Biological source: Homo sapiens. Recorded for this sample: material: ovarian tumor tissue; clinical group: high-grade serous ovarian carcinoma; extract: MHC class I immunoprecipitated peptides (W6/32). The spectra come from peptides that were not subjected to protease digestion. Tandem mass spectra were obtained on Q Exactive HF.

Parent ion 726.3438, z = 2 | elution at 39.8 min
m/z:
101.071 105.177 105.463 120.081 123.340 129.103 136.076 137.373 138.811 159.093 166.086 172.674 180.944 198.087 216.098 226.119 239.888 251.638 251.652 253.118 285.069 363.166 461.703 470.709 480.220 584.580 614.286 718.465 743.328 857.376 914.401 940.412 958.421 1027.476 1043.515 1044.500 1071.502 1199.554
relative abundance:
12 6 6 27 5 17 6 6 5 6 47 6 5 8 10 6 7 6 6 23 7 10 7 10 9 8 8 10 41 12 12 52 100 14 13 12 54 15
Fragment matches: 166.09 y1 +F, 253.12 y2 +S, 614.29 b5, 743.33 b6 +E, 857.38 b7 +N, 958.42 b8 +T, 1071.50 b9 +L, 1199.55 b10 +Q, 363.17 y3-H2O, 940.41 b8-H2O, 470.71 b8-H2O++, 101.07 a1, 1043.52 a9, 198.09 internal NT-H2O, 216.10 internal NT, 120.08 imm. F
Top candidate: QREEAENTLQSF
Chance of being right: 99%
Modified residues: none; Calculated mass: 1450.6688 Da; Mass error: +2.9 ppm; Matched intensity: 72%; Cleavages seen: 7 of 11; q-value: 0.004; From protein: Vimentin (VIM, P08670); Observed mass: 1450.673 Da; Residues the ladder does not order: Q1-A5